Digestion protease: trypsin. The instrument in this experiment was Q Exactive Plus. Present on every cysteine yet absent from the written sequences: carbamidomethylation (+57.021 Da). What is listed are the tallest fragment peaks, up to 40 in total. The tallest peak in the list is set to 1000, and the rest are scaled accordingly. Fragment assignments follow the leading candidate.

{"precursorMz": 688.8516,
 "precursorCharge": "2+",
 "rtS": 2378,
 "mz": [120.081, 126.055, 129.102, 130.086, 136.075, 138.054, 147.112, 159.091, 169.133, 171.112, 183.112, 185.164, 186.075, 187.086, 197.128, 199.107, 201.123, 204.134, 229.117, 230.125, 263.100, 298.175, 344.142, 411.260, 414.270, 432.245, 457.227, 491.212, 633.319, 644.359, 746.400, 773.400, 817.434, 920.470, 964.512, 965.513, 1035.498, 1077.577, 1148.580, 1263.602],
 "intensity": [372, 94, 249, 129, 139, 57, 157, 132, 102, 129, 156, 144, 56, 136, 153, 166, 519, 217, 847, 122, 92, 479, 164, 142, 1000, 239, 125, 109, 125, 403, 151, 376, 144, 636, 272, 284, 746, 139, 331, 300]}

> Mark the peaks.
147.112 y1, 204.134 y2, 414.270 y4, 644.359 y6, 773.400 y7, 920.470 y8, 1035.498 y9, 1148.580 y10, 1263.602 y11, 229.117 b2, 457.227 b4, 129.102 y1-H2O, 130.086 y1-NH3, 201.123 a2, 171.112 LG internal, 263.100 DF internal, 344.142 DID internal, 491.212 DIDF internal, 120.081 immonium F

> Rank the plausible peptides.
IDIDFETEPLGK (prob. 0.99)

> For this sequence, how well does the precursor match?
The error is +1.1 ppm relative to the theoretical m/z of 688.8508.

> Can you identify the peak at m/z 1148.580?
For m/z 1148.580, the assignment is y10: the last 10 residues (IDFETEPLGK), charge 1+.

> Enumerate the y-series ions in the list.
y1, y2, y4, y6, y7, y8, y9, y10 and y11.